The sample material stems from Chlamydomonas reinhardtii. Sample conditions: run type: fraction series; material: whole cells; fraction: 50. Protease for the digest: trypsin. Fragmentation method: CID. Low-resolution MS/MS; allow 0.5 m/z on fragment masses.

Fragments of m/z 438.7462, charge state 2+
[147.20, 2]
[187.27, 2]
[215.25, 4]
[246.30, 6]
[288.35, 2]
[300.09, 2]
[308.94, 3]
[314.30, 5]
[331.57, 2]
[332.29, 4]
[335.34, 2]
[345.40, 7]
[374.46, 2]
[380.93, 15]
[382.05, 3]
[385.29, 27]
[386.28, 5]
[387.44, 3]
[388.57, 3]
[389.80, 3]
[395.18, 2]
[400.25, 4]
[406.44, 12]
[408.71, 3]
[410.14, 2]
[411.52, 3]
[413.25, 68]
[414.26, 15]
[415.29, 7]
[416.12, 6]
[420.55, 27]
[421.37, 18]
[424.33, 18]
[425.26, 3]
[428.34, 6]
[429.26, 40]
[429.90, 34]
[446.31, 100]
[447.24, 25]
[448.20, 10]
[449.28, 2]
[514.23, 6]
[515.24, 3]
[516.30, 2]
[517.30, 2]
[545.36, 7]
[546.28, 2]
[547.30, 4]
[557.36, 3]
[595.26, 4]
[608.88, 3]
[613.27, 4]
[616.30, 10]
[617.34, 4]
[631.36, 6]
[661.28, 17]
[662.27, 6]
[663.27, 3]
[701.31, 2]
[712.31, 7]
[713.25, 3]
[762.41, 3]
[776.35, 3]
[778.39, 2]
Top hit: EMAVTVVK
Conf.: 99%
Alternatives: none
PTMs: none
Chemical formula: C38H69N9O12S
Monoisotopic mass: 875.4786 Da
Bonds covered: 6 of 7
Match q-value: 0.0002
Protein match: Eukaryotic translation initiation factor 5A (CHLRE_02g097400v5, A8I297)
Position in protein: 140-147
Organism: Chlamydomonas reinhardtii
Stretches of unproven order: E1-M2
Matched peaks: 147.20 [y1+], 246.30 [y2+], 332.29 [b3+], 345.40 [y3+], 413.25 [b4-H2O+], 414.26 [b4-H2O+ 13C], 428.34 [y4-H2O+], 429.90 [precursor-H2O++], 446.31 [y4+], 447.24 [y4+ 13C], 514.23 [b5-H2O+], 545.36 [y5+], 546.28 [y5+ 13C], 613.27 [b6-H2O+], 616.30 [y6+], 617.34 [y6+ 13C], 631.36 [b6+], 712.31 [b7-H2O+], 713.25 [b7-H2O+ 13C]